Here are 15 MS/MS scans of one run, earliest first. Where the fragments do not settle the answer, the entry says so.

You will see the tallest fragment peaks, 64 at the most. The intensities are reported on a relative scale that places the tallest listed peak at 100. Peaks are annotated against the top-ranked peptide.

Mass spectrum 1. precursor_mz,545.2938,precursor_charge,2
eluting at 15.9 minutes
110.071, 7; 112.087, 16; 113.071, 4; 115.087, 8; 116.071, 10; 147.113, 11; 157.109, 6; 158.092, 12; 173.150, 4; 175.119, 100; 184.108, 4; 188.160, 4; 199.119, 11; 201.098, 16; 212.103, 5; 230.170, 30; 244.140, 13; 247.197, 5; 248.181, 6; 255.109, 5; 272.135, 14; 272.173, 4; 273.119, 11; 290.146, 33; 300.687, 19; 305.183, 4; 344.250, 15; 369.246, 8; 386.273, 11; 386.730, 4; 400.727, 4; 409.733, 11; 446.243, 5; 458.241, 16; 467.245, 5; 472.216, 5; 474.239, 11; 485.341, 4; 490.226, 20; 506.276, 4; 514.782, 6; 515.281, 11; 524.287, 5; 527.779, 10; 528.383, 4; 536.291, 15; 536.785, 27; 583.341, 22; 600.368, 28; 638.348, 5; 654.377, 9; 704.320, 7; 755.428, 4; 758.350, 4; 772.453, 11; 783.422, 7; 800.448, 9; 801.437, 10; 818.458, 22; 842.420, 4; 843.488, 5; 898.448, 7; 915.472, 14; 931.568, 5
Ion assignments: y1 at 175.119, y2 at 290.146, y4 at 490.226, y6 at 704.320, b1 at 386.273, b2 at 485.341, b3 at 600.368, b5 at 800.448, b5++ at 400.727, b6 at 915.472, b6++ at 458.241, y1-H2O at 157.109, y1-NH3 at 158.092, y2-H2O at 272.135, y2-NH3 at 273.119, y4-H2O at 472.216, b3-NH3 at 583.341, b4-NH3 at 654.377, b5-NH3 at 783.422, b6-NH3 at 898.448, a5 at 772.453, parent-H2O++ at 536.291, parent-NH3++ at 536.785, immonium R-NH3 at 112.087, tag ion at 230.170
Peptide candidates:
- (tmt)-RVDAEN(deam)R (90%)

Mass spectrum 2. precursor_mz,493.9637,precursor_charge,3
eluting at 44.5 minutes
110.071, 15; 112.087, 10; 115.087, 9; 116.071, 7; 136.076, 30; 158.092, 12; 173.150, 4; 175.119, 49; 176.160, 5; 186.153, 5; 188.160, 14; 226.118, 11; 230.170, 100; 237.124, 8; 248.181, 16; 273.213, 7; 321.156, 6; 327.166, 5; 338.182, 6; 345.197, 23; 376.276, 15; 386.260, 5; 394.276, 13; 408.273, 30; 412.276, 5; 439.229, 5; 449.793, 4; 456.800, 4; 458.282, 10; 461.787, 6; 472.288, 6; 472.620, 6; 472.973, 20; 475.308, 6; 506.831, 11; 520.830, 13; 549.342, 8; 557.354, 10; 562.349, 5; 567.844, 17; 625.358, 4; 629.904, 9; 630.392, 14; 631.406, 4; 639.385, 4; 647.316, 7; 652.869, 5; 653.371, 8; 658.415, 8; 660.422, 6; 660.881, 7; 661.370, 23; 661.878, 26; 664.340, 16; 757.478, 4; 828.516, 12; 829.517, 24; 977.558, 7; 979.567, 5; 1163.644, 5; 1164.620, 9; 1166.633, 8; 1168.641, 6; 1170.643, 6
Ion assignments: y1 at 175.119, y2 at 338.182, y3 at 439.229, y5 at 664.340, y7++ at 567.844, b1 at 345.197, b2 at 458.282, b3++ at 408.273, b4++ at 456.800, b5++ at 520.830, y1-NH3 at 158.092, y2-NH3 at 321.156, y5-NH3 at 647.316, b6-H2O++ at 562.349, internal PQT at 327.166, immonium R-NH3 at 112.087, immonium Y at 136.076, tag ion at 230.170
Peptide candidates:
- (tmt)-DLK(tmt)PQTYR selected as M+1 (99%)

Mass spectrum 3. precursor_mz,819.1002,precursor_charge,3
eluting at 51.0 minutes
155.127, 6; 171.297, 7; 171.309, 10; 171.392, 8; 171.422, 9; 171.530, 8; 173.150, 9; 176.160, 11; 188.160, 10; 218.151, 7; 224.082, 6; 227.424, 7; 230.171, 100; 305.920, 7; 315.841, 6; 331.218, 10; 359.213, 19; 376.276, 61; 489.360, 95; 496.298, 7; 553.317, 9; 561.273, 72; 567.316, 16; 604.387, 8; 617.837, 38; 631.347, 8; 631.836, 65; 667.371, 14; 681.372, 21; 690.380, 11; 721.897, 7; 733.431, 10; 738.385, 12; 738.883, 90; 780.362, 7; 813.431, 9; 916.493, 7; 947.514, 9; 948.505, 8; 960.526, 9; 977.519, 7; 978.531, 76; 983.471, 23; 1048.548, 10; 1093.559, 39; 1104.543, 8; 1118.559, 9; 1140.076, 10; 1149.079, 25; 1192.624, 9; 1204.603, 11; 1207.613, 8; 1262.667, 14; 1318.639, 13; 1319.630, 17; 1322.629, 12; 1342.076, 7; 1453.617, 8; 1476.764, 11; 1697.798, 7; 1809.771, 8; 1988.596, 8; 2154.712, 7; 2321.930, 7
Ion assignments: y1 at 376.276, y2 at 489.360, y3 at 604.387, y4 at 733.431, y7 at 978.531, y8 at 1093.559, y9 at 1192.624, y13++ at 947.514, y15++ at 1048.548, b1 at 359.213, b3 at 561.273, b6++ at 567.316, b7 at 1262.667, b7++ at 631.836, b8++ at 681.372, b9 at 1476.764, b9++ at 738.883, b14++ at 983.471, y7-H2O at 960.526, a1 at 331.218, tag ion at 230.171
Peptide candidates:
- (tmt)-ESDTK(tmt)NEVN(deam)GTSEDIK(tmt) selected as M+1 (90%)

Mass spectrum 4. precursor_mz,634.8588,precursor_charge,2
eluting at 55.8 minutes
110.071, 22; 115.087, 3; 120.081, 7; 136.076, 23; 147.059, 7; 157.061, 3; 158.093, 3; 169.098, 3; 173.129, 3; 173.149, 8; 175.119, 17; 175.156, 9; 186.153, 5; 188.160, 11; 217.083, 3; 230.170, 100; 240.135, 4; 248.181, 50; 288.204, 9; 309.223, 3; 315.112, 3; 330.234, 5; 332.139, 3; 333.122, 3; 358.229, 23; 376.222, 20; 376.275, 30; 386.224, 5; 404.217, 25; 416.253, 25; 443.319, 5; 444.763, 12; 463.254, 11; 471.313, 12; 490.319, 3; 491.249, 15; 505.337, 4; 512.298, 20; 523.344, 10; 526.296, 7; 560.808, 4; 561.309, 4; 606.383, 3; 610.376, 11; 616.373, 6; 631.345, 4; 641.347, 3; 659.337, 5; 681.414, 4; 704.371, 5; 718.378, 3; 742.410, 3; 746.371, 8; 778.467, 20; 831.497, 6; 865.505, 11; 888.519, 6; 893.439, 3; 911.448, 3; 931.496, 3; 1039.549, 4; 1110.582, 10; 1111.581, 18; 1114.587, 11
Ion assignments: y1 at 376.275, y2 at 523.344, y3 at 610.376, y4 at 681.414, y5 at 778.467, y6 at 865.505, b1 at 404.217, b2 at 491.249, b4 at 659.337, b5 at 746.371, b6 at 893.439, y2-H2O at 505.337, a1 at 376.222, a2 at 463.254, a4 at 631.345, a5 at 718.378, immonium F at 120.081, tag ion at 230.170
Peptide candidates:
- [+229.1629]-C[+71.0371]SPASFK[+229.1629] (90%)

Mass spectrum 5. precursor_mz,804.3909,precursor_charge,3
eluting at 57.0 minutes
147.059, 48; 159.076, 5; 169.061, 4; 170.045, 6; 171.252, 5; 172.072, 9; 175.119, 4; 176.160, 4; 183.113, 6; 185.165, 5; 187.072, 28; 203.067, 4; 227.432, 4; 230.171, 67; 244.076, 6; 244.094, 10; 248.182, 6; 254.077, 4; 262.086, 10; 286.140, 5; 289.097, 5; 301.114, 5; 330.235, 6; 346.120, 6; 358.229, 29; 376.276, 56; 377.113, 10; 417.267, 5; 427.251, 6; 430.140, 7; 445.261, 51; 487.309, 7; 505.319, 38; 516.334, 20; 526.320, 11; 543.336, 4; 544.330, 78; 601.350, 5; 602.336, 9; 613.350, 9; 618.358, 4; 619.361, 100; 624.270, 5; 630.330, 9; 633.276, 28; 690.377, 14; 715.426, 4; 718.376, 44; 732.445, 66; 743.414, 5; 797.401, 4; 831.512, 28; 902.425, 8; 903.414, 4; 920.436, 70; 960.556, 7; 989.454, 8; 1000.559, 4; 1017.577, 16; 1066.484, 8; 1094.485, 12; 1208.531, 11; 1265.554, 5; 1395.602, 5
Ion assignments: y1 at 376.276, y2 at 505.319, y3 at 619.361, y4 at 732.445, y5 at 831.512, y6 at 960.556, y7 at 1017.577, b1 at 358.229, b2 at 445.261, b3 at 544.330, b4 at 718.376, b6 at 920.436, b7 at 1094.485, b8 at 1208.531, b9 at 1265.554, y2-H2O at 487.309, y3-H2O at 601.350, y7-NH3 at 1000.559, b2-H2O at 427.251, b3-H2O at 526.320, b6-H2O at 902.425, b6-NH3 at 903.414, a1 at 330.235, a2 at 417.267, a3 at 516.334, a4 at 690.377, a7 at 1066.484, internal GE-CO at 159.076, internal GE-H2O at 169.061, internal NG at 172.072, internal GE at 187.072, internal SD at 203.067, internal C[+71.0371]S-H2O at 244.076, internal NE at 244.094, internal C[+71.0371]S at 262.086, internal GEV at 286.140, internal C[+71.0371]N at 289.097, internal NGE at 301.114, internal C[+71.0371]NG at 346.120, internal C[+71.0371]SD at 377.113, tag ion at 230.171
Peptide candidates:
- [+229.1629]-QSVC[+71.0371]SDC[+71.0371]NGEGEVINEK[+229.1629] (90%)

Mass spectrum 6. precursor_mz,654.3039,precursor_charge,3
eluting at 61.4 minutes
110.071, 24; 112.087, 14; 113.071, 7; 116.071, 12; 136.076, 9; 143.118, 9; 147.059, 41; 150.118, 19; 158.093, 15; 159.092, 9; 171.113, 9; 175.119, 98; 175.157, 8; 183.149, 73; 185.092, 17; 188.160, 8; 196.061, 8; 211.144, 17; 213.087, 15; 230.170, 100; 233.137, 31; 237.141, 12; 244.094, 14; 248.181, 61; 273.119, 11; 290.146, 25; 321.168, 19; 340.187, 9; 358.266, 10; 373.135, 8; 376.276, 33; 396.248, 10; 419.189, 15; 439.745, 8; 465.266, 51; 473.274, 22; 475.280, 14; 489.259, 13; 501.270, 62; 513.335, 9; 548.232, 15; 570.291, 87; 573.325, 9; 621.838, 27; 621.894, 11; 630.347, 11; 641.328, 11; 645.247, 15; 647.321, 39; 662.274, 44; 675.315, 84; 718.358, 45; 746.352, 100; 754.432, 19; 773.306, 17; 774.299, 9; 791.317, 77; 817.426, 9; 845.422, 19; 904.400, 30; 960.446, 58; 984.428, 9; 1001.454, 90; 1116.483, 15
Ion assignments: y1 at 175.119, y2 at 290.146, y3 at 419.189, y4 at 548.232, y5 at 662.274, y6 at 791.317, y7 at 904.400, y8 at 1001.454, y9 at 1116.483, b2 at 501.270, b3 at 675.315, b4 at 746.352, b5 at 845.422, b6 at 960.446, y1-NH3 at 158.093, y2-NH3 at 273.119, y5-NH3 at 645.247, y6-H2O at 773.306, y8-NH3 at 984.428, a2 at 473.274, a3 at 647.321, a4 at 718.358, a5 at 817.426, internal AV-CO at 143.118, internal AV at 171.113, internal PI-CO at 183.149, internal DP-CO at 185.092, internal PI at 211.144, internal DP at 213.087, internal EN at 244.094, internal PIE at 340.187, internal ENE at 373.135, immonium R-NH3 at 112.087, tag ion at 230.170
Peptide candidates:
- [+229.1629]-PC[+71.0371]C[+71.0371]AVDPIENEEDR (90%)

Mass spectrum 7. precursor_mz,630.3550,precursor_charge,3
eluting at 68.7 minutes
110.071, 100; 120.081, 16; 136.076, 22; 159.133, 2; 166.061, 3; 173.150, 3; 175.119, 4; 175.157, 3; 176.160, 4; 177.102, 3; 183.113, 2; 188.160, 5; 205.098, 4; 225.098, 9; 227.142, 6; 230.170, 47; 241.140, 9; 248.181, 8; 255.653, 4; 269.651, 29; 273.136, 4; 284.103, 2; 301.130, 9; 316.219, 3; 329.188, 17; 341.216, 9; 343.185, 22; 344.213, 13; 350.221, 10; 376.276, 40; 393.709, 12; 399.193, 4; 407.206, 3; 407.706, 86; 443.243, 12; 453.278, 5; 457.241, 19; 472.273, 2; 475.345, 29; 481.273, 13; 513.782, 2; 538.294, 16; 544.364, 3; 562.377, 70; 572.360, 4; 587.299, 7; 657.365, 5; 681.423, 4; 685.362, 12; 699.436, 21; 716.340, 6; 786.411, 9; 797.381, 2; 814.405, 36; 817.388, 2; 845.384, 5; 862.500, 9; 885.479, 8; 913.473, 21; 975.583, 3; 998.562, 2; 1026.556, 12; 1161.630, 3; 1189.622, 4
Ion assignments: y1 at 376.276, y2 at 475.345, y3 at 562.377, y4 at 699.436, y4++ at 350.221, y5 at 862.500, y6 at 975.583, b1 at 344.213, b2 at 481.273, b2++ at 241.140, b3 at 538.294, b3++ at 269.651, b4 at 685.362, b4++ at 343.185, b5 at 814.405, b5++ at 407.706, b6 at 913.473, b6++ at 457.241, b7 at 1026.556, b7++ at 513.782, b8 at 1189.622, y3-H2O at 544.364, y4-H2O at 681.423, y4-H2O++ at 341.216, b5-NH3 at 797.381, b5-NH3++ at 399.193, a1 at 316.219, a2 at 453.278, a4 at 657.365, a5 at 786.411, a6 at 885.479, a7 at 998.562, a8 at 1161.630, internal GF-CO at 177.102, internal GF at 205.098, internal HS at 225.098, internal YH-CO at 273.136, internal YH at 301.130, immonium H at 110.071, immonium F at 120.081, immonium Y at 136.076, tag ion at 230.170
Peptide candidates:
- (tmt)-NHGFEVLYHSVK(tmt) selected as M+1 (99%)

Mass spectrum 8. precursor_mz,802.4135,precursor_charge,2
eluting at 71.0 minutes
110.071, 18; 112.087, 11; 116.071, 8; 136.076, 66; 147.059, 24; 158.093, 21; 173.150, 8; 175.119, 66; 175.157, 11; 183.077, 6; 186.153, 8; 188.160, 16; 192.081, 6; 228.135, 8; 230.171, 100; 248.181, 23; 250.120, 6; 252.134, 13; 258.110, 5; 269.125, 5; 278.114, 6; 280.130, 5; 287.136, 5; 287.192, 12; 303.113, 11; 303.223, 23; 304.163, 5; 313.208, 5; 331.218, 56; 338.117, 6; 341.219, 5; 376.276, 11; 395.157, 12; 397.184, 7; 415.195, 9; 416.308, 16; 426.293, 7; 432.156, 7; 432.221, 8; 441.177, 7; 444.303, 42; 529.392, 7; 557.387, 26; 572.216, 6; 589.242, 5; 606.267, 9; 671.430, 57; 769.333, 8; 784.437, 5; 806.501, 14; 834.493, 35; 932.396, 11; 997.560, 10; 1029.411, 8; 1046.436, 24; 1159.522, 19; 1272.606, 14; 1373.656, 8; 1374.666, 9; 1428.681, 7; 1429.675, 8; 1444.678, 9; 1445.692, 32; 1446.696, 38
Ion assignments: y1 at 175.119, y2 at 304.163, y3 at 432.221, y4 at 606.267, y5 at 769.333, y6 at 932.396, y7 at 1046.436, y8 at 1159.522, y9 at 1272.606, b1 at 331.218, b2 at 444.303, b3 at 557.387, b4 at 671.430, b5 at 834.493, b6 at 997.560, y1-NH3 at 158.093, y2-NH3 at 287.136, y3-NH3 at 415.195, y4-NH3 at 589.242, y7-NH3 at 1029.411, b2-H2O at 426.293, a1 at 303.223, a2 at 416.308, a3 at 529.392, a5 at 806.501, internal IN at 228.135, internal NY-CO at 250.120, internal QE at 258.110, internal NY at 278.114, internal C[+71.0371]Q at 303.113, internal YC[+71.0371] at 338.117, internal LIN at 341.219, internal C[+71.0371]QE at 432.156, internal NYY at 441.177, immonium R-NH3 at 112.087, immonium Y at 136.076, tag ion at 230.171
Peptide candidates:
- [+229.1629]-TLINYYC[+71.0371]QER selected as M+1 (90%)

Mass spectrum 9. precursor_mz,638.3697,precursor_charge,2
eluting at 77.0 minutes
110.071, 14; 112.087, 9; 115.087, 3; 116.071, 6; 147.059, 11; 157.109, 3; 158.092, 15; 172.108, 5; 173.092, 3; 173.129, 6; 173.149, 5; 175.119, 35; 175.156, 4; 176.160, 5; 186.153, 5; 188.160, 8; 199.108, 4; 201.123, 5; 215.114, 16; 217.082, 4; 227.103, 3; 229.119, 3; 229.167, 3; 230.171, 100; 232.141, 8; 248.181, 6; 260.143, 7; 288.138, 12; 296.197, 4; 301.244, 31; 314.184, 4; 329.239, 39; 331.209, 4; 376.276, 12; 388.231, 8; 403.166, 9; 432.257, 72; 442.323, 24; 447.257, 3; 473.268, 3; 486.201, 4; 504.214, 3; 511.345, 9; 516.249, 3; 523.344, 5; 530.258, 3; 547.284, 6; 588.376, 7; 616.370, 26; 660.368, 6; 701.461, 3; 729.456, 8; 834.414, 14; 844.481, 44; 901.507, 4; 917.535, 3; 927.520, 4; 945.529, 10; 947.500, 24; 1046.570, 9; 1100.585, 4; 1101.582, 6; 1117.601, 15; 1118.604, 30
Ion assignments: y1 at 175.119, y2 at 232.141, y3 at 331.209, y4 at 432.257, y5 at 547.284, y6 at 660.368, y7 at 834.414, y8 at 947.500, b1 at 329.239, b2 at 442.323, b3 at 616.370, b4 at 729.456, b5 at 844.481, b6 at 945.529, y1-H2O at 157.109, y1-NH3 at 158.092, y2-NH3 at 215.114, y3-NH3 at 314.184, y5-NH3 at 530.258, b6-H2O at 927.520, a1 at 301.244, a3 at 588.376, a4 at 701.461, a6 at 917.535, internal TV-CO at 173.129, internal TV at 201.123, internal DT at 217.082, internal LD at 229.119, internal LC[+71.0371]-CO at 260.143, internal LC[+71.0371] at 288.138, internal C[+71.0371]LD at 403.166, internal C[+71.0371]LDT at 504.214, internal LC[+71.0371]LD at 516.249, immonium R-NH3 at 112.087, tag ion at 230.171
Peptide candidates:
- [+229.1629]-VLC[+71.0371]LDTVGR (90%)

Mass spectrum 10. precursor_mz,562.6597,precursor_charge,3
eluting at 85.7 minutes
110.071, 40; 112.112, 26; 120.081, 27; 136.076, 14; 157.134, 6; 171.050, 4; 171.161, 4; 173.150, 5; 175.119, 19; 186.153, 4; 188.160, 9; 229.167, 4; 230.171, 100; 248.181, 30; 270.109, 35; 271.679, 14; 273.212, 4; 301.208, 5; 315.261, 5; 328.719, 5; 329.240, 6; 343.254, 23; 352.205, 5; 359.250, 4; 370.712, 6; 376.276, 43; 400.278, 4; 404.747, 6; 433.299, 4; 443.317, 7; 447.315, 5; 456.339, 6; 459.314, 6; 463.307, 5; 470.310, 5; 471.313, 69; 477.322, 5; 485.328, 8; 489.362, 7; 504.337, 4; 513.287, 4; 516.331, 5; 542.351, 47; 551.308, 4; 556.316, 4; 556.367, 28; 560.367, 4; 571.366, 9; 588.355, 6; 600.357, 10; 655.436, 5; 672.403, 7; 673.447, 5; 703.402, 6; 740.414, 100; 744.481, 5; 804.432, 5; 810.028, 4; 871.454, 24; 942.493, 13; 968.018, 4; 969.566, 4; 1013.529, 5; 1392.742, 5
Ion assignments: y1 at 376.276, y2 at 477.322, y4 at 673.447, y5 at 744.481, b1 at 343.254, b2 at 471.313, b5 at 740.414, b6 at 871.454, b7 at 942.493, b8 at 1013.529, y1-NH3 at 359.250, y2-H2O at 459.314, y3-H2O at 542.351, y3-H2O++ at 271.679, y4-H2O at 655.436, a1 at 315.261, a2 at 443.317, internal PGD at 270.109, tag ion at 230.171
Peptide candidates:
- (tmt)-LQPGDMAAIT(-h2o)TK(tmt) (70%)
- (tmt)-LQPGDMAAITT(-h2o)K(tmt) (20%)
The fragments leave the site open.

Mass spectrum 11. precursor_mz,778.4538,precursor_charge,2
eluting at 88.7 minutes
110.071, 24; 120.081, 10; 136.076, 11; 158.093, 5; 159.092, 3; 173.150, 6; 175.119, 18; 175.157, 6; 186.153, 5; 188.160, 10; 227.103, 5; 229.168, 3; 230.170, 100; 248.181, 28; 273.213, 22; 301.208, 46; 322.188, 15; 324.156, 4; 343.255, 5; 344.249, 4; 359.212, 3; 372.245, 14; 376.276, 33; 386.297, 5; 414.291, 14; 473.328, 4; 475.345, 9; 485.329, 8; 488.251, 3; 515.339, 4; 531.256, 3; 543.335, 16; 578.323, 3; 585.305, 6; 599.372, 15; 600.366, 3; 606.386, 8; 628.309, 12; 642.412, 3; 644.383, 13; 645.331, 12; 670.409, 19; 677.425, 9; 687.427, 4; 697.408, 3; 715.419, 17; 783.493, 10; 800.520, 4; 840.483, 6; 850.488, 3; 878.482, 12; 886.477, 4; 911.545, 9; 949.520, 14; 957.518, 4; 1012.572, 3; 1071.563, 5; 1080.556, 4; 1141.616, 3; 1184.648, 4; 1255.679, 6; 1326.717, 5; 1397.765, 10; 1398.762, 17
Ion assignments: y1 at 376.276, y2 at 475.345, y3 at 606.386, y4 at 677.425, y5 at 840.483, y7 at 1012.572, y8 at 1141.616, b1 at 301.208, b2 at 414.291, b3 at 543.335, b4 at 644.383, b5 at 715.419, b6 at 878.482, b7 at 949.520, b8 at 1080.556, b5-H2O at 697.408, a1 at 273.213, a2 at 386.297, a3 at 515.339, a5 at 687.427, a6 at 850.488, immonium Y at 136.076, tag ion at 230.170
Peptide candidates:
- (tmt)-AIETAYAMVK(tmt) selected as M+1 (99%)

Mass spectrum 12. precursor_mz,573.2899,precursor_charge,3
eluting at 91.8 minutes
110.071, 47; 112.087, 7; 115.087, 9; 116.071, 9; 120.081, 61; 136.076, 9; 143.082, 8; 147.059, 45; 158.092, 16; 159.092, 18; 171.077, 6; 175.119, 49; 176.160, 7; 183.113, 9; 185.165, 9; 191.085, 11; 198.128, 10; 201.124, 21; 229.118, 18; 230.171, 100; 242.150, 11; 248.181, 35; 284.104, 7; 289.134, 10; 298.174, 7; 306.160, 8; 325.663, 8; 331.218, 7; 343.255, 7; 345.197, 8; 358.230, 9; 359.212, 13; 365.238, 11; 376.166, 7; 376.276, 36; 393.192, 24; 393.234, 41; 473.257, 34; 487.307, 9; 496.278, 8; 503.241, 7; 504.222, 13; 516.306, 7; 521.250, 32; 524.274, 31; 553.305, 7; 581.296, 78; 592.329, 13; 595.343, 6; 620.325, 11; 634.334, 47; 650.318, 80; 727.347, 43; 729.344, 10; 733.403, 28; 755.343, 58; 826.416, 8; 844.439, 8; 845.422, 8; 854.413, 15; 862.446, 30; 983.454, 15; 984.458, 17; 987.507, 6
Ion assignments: y1 at 175.119, y2 at 306.160, y3 at 393.192, y4 at 521.250, y5 at 634.334, y6 at 733.403, y7 at 862.446, b1 at 393.234, b2 at 524.274, b3 at 581.296, b4 at 755.343, b5 at 854.413, b6 at 983.454, y1-NH3 at 158.092, y2-NH3 at 289.134, y3-NH3 at 376.166, y4-H2O at 503.241, y4-NH3 at 504.222, y7-H2O at 844.439, y7-NH3 at 845.422, a1 at 365.238, a2 at 496.278, a3 at 553.305, a4 at 727.347, a5 at 826.416, internal VE-CO at 201.124, internal VE at 229.118, internal LQ at 242.150, immonium R-NH3 at 112.087, immonium Y at 136.076, tag ion at 230.171, b6 M+1 at 984.458
Peptide candidates:
- [+229.1629]-YMGC[+71.0371]VEVLQSMR selected as M+2 (90%)

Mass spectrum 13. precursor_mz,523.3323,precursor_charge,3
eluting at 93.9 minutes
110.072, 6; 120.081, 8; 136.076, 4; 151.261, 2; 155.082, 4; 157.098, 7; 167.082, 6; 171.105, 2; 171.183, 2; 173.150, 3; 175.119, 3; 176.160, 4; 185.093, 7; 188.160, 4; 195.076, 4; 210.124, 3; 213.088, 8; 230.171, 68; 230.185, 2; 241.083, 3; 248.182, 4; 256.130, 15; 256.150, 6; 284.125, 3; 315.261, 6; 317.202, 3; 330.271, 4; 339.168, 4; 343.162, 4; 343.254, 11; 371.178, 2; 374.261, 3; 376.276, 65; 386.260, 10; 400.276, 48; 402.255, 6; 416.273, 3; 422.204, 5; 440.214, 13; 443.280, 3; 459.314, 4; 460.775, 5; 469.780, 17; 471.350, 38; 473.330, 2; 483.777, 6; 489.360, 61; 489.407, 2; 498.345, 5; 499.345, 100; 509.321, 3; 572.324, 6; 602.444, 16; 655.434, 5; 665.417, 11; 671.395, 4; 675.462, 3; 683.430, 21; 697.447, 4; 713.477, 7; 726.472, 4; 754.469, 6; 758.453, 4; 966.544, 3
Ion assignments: y1 at 376.276, y2 at 489.360, y3 at 602.444, y6++ at 443.280, b1 at 343.254, b2 at 400.276, b3 at 499.345, b5 at 683.430, b6 at 754.469, b8 at 966.544, y4-H2O at 713.477, b5-H2O at 665.417, a1 at 315.261, a3 at 471.350, a5 at 655.434, a6 at 726.472, internal AT(-h2o) at 155.082, internal GV at 157.098, internal PS-H2O at 167.082, internal PS at 185.093, internal T(-h2o)E-H2O at 195.076, internal T(-h2o)E at 213.088, internal PSA at 256.130, internal AT(-h2o)E at 284.125, internal PSAT(-h2o) at 339.168, tag ion at 230.171
Peptide candidates:
- (tmt)-IGVPSAT(-h2o)EIIK(tmt) (55%)
- (tmt)-IGVPSATE(-h2o)IIK(tmt) (35%)
The fragments leave the site open.

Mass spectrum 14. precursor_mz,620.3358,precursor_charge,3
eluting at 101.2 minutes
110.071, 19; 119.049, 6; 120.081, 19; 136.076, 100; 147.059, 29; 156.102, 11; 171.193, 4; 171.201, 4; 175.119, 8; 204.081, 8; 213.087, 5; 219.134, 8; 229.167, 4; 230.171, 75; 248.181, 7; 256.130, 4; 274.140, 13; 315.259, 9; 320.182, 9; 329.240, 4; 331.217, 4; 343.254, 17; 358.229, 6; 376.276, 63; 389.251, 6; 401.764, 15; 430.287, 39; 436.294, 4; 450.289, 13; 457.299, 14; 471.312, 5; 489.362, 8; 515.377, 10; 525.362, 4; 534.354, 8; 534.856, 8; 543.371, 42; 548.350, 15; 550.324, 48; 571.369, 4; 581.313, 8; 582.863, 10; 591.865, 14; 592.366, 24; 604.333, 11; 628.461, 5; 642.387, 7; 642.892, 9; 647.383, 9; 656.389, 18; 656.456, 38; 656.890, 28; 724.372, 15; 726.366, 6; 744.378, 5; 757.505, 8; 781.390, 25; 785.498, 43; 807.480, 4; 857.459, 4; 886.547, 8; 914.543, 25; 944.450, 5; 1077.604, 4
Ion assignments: y1 at 376.276, y2 at 550.324, y3 at 724.372, y4 at 781.390, y5 at 944.450, b1 at 343.254, b2 at 430.287, b3 at 543.371, b4 at 656.456, b5 at 785.498, b6 at 914.543, b7 at 1077.604, b3-H2O at 525.362, a1 at 315.259, a3 at 515.377, a4 at 628.461, a5 at 757.505, a6 at 886.547, immonium Y at 136.076, tag ion at 230.171
Peptide candidates:
- [+229.1629]-LSLLEEYGC[+71.0371]C[+71.0371]K[+229.1629] selected as M+1 (90%)

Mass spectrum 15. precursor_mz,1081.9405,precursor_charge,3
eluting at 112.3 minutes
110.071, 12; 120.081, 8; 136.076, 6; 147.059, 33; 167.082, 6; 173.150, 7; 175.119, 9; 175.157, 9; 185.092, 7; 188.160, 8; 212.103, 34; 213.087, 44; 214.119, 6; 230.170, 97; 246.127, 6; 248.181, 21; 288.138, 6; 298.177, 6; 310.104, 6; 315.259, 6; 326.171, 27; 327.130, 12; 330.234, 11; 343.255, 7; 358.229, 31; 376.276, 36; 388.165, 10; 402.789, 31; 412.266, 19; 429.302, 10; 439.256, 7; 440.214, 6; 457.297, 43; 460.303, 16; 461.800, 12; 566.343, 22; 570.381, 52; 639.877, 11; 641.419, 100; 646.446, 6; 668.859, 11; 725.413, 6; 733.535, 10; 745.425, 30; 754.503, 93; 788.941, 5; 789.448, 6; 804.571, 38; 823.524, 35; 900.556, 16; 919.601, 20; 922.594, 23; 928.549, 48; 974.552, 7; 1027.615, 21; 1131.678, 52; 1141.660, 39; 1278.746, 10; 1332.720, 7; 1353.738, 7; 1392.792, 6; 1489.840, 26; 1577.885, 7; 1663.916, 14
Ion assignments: y1 at 376.276, y2 at 733.535, y3 at 804.571, y3++ at 402.789, y4 at 919.601, y4++ at 460.303, y6 at 1131.678, y6++ at 566.343, y7 at 1278.746, y7++ at 639.877, y8 at 1392.792, y9 at 1489.840, y9++ at 745.425, y10++ at 788.941, y11 at 1663.916, b1 at 358.229, b2 at 457.297, b3 at 570.381, b4 at 641.419, b5 at 754.503, b6 at 928.549, b7 at 1027.615, b8 at 1141.660, b10 at 1353.738, a1 at 330.234, a2 at 429.302, a6 at 900.556, internal SP-H2O at 167.082, internal SP at 185.092, internal NP at 212.103, internal PD at 213.087, internal VN at 214.119, internal LC[+71.0371] at 288.138, internal PDL at 326.171, internal NPD at 327.130, internal C[+71.0371]VN at 388.165, internal PDLL at 439.256, internal NPDL at 440.214, immonium F at 120.081, tag ion at 230.170, y10++ M+1 at 789.448
Peptide candidates:
- [+229.1629]-QVLALC[+71.0371]VNPDLLSSPNFPDDAK[+229.1629]K[+229.1629] selected as M+1 (90%)

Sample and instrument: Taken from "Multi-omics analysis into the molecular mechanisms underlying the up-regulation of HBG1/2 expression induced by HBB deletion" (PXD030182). Taxonomy: Homo sapiens. Conditions of this sample: strain: HUDEP2; material: cells; mixed conditions: wild type and HBB knockout. Proteins were digested with trypsin. Mass spectrometer LTQ Orbitrap, fragmentation HCD.